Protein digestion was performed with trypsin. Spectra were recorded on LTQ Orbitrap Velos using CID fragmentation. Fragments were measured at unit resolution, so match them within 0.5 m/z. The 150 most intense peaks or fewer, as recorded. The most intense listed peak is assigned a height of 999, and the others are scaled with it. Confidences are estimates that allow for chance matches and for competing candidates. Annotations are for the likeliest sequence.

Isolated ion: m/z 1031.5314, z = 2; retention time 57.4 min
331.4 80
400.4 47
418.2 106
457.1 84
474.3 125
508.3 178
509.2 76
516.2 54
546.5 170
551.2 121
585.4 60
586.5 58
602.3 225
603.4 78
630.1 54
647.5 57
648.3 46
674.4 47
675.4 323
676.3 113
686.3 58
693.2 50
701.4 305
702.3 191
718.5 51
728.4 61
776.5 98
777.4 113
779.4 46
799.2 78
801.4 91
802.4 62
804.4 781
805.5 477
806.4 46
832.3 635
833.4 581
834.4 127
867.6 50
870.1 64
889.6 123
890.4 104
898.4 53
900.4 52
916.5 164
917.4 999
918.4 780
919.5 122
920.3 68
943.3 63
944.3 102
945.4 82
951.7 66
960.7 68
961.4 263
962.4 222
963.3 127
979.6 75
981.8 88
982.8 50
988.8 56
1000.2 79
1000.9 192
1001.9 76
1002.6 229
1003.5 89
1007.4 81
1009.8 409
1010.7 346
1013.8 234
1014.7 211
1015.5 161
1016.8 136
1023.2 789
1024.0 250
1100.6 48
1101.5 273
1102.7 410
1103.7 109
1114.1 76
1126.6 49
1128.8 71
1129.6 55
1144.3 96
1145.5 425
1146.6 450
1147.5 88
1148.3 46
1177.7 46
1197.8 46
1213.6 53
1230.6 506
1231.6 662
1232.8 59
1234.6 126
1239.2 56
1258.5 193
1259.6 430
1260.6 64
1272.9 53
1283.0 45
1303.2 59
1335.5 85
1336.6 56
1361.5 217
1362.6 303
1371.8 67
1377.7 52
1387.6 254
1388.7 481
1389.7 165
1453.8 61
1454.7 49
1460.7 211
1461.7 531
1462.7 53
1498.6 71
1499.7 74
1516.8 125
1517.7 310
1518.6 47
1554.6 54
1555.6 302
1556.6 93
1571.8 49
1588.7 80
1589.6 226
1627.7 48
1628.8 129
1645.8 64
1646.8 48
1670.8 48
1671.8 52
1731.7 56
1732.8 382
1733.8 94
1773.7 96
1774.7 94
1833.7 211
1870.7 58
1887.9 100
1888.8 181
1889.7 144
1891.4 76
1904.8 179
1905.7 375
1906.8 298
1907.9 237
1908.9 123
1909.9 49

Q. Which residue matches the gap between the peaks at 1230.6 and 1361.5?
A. The residue matching the gap of 130.9 is methionine (M), residue mass 131.0.

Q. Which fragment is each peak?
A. b2 (418.2), y4-NH3 (457.1), y4 (474.3), y5 (602.3), y5 13C (603.4), b4 (675.4), b4 13C (676.3), y6 (701.4), a5 (776.5), b5 (804.4), b5 13C (805.5), y7 (832.3), b6-NH3 (900.4), b6 (917.4), y8 (961.4), b8 (1101.5), y10 (1145.5), b9-NH3 (1213.6), b9 (1230.6), y11 (1258.5), b10 (1361.5), y12 (1387.6), b11 (1460.7), y13-H2O (1498.6), y13-NH3 (1499.7), y13 (1516.8), b12-NH3 (1571.8), b12 (1588.7), b13-NH3 (1628.8), b13 (1645.8), b13 13C (1646.8), y15 (1731.7), b14 (1773.7), b14 13C (1774.7), b15 (1887.9)

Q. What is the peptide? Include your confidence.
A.
- (tmt)-TSQEELLAEMVQGQNR [confident, 99%]

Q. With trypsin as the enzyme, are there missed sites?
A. No missed sites.

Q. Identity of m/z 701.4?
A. It is y6 at m/z 701.4: the last 6 residues (VQGQNR), charge 1+.

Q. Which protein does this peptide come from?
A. Zinc finger CCCH domain-containing protein 14 (Zc3h14, Q8BJ05), residues 389 to 404.

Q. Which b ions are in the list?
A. b2, b4, b5, b6, b8, b9, b10, b11, b12, b13, b14 and b15.